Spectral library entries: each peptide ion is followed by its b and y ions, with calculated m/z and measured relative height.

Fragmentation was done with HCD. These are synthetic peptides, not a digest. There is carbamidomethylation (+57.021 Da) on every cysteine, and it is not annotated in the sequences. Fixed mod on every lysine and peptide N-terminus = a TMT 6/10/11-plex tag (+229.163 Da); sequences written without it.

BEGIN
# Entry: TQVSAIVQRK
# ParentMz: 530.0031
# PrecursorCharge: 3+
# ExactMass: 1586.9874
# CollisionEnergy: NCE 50
         m/e        Abund   assignment
======================================
     459.276          100           b2
     645.377           88           b4
     376.276           71           y1
     716.414           69           b5
     558.345           51           b3
     331.218           41           b1
     829.498           18           b6
    1030.657           18           y7
     759.504            6           y4
     943.625            6           y6
    1129.725            6           y8
     565.366            4         y8++
     660.435            4           y3
     872.588            4           y5
     532.377            3           y2
     629.396            3         y9++
     928.567            3           b7
     266.692            2         y2++
     380.256            2         y4++
     515.832            2         y7++
     330.721            1         y3++
END

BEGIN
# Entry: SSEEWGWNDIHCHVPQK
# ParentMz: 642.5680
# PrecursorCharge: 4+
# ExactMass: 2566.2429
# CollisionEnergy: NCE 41
         m/e        Abund   assignment
======================================
     601.387          100           y3
     662.319           50           b4
     376.276           47           y1
     533.277           31           b3
     504.334           24           y2
     301.197           23         y3++
     905.420           20           b6
     317.202           17           b1
     848.399           11           b5
     404.234            9           b2
     700.456            9           y4
     567.806            4         y7++
    1320.569            4           b9
     837.514            3           y5
     624.348            2         y8++
     785.860            2        b11++
     997.545            2           y6
    1433.653            2          b10
     252.671            1         y2++
    1091.500            1           b7
END

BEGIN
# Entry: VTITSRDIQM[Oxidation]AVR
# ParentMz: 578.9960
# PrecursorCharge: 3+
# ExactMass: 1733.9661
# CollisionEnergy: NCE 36
         m/e        Abund   assignment
======================================
     558.335          100         b8++
     175.119           19           y1
     622.364           10         b9++
     501.793            9         b7++
     430.286            8           b2
     329.239            5           b1
     543.370            5           b3
     345.224            4           y3
     644.418            4           b4
     695.882            4        b10++
     731.400            4        b11++
     444.279            3         b6++
     620.318            2           y5
     780.935            2        b12++
     848.429            2           y7
     274.187            1           y2
     492.260            1           y4
     703.875            1        y12++
     733.403            1           y6
END

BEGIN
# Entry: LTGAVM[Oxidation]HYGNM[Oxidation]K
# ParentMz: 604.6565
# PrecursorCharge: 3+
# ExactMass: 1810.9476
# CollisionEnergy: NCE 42
         m/e        Abund   assignment
======================================
     572.361          100           b4
     671.429           88           b5
     376.276           28           y1
     501.323           26           b3
     818.464           20           b6
     343.254           18           b1
     694.376           11           y4
     444.302            9           b2
     857.439            5           y5
     478.265            4         b7++
     497.753            3         y6++
     523.311            3           y2
     637.354            3           y3
     429.223            1         y5++
     588.308            1         b9++
END

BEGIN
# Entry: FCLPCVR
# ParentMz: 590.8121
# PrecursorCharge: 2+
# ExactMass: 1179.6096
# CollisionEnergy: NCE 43
         m/e        Abund   assignment
======================================
     537.269          100           b2
     650.353           77           b3
     175.119           68           y1
     531.271           35           y4
     377.239           30           b1
     804.385           21           y6
     274.187           13           y2
     907.437           13           b5
     644.355           12           y5
     434.218            3           y3
     747.406            2           b4
END

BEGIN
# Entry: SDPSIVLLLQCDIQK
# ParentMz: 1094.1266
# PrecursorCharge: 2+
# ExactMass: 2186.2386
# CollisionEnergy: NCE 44
         m/e        Abund   assignment
======================================
     432.229          100           b2
     729.398           25           b5
     828.466           24           b6
     376.276           20           y1
     616.314           20           b4
     941.551           20           b7
     617.418           17           y3
     504.334           15           y2
     317.202           13           b1
     892.476            7           y5
    1054.635            6           b8
    1133.619            5           y7
     732.445            3           y4
    1020.535            3           y6
     529.282            2           b3
END

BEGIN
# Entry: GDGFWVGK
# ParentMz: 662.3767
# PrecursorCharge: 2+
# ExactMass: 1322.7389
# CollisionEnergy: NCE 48
         m/e        Abund   assignment
======================================
     402.219          100           b2
     606.308           70           b4
     433.297           63           y2
     459.240           61           b3
     532.366           24           y3
     287.192           23           b1
     376.276           22           y1
     792.388           19           b5
     718.445            7           y4
     891.456            3           b6
     922.535            3           y6
     865.513            1           y5
END

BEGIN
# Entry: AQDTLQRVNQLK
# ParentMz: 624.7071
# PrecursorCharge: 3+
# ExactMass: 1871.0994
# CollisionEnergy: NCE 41
         m/e        Abund   assignment
======================================
     544.293          100           b3
     376.276           79           y1
     664.914           68         y9++
     645.341           59           b4
     758.425           59           b5
     731.461           46           y4
     489.360           38           y2
     301.207           34           b1
     830.530           23           y5
     429.266           21           b2
     886.483           21           b6
     692.381           16        b10++
     786.457           15        y11++
     617.418           14           y3
     521.796           11         b7++
     722.428           11        y10++
     628.351            9         b9++
     557.848            8         y7++
     748.923            8        b11++
     614.390            7         y8++
     493.819            5         y6++
     571.330            2         b8++
    1114.689            2           y7
    1383.754            2          b10
END

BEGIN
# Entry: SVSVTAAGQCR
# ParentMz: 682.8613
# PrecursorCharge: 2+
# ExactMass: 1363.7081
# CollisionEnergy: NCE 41
         m/e        Abund   assignment
======================================
     317.202          100           b1
     503.303           81           b3
     175.119           79           y1
     703.419           63           b5
     949.452           55           y9
     774.456           50           b6
     602.371           49           b4
     416.271           45           b2
     763.352           37           y7
    1048.520           36          y10
     845.493           32           b7
     662.304           27           y6
     902.514           23           b8
     862.420           21           y8
     591.267           19           y5
     335.150           18           y2
     520.230           17           y4
    1030.573            8           b9
     463.208            6           y3
END

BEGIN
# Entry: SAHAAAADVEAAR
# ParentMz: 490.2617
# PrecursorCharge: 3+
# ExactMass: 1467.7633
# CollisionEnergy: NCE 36
         m/e        Abund   assignment
======================================
     263.153          100         b3++
     298.671           59         b4++
     334.190           41         b5++
     388.239           34           b2
     545.304           22           y5
     802.405           19           y8
     525.298           17           b3
     660.331           17           y6
     731.368           17           y7
     369.708           16         b6++
     317.193           11           y3
     462.740           11         b8++
     873.442           11           y9
     446.236           10           y4
     175.119            9           y1
     944.480            4          y10
     596.335            3           b4
     246.156            2           y2
     405.227            2         b7++
     667.372            2           b5
END

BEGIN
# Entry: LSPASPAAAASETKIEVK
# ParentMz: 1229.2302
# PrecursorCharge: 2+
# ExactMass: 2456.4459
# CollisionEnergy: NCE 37
         m/e        Abund   assignment
======================================
     430.286          100           b2
     343.254           84           b1
     685.408           74           b5
     598.376           44           b4
     376.276           42           y1
    1014.591           42        y16++
     992.062           34        b16++
     887.030           32        y13++
     475.344           31           y2
    1773.052           30          y13
     604.387           28           y3
    1391.851           28           y8
    1058.107           26        y17++
     924.535           24           b8
     853.498           23           b7
    1175.776           22           y6
    1462.888           21           y9
    1533.925           20          y10
     870.998           19        b14++
     995.572           19           b9
     927.540           17        b15++
     930.546           17        y14++
    1041.596           17        b17++
     717.471           15           y4
    1066.609           14          b10
    1074.729           14           y5
    1304.819           13           y7
    1604.962           12          y11
    1282.684           10          b12
     802.985            7        y11++
    1153.641            7          b11
    1860.084            7          y14
    1383.732            6          b13
    1740.990            6          b14
     767.466            5        y10++
    1676.000            5          y12
     527.339            4           b3
     731.948            4         y9++
    1983.116            4          b16
    1854.074            3          b15
     782.461            2           b6
END

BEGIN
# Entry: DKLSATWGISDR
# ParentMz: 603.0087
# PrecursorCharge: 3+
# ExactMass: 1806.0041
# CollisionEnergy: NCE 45
         m/e        Abund   assignment
======================================
     175.119          100           y1
     345.197           33           b1
     451.789           30         b4++
     537.832           24         b6++
     487.308           23         b5++
     547.283           19           y5
     992.480           15           y9
     351.731           13         b2++
     733.363           13           y6
     659.382           11         b8++
     408.273           10         b3++
     377.178            9           y3
     834.410            9           y7
     702.455            8           b2
     905.448            8           y8
    1105.564            8          y10
     630.871            6         b7++
     731.914            6        y11++
     290.146            5           y2
     490.262            5           y4
     902.571            5           b4
     973.608            5           b5
    1074.656            5           b6
     815.539            4           b3
     816.953            2        b11++
    1317.757            1           b8
END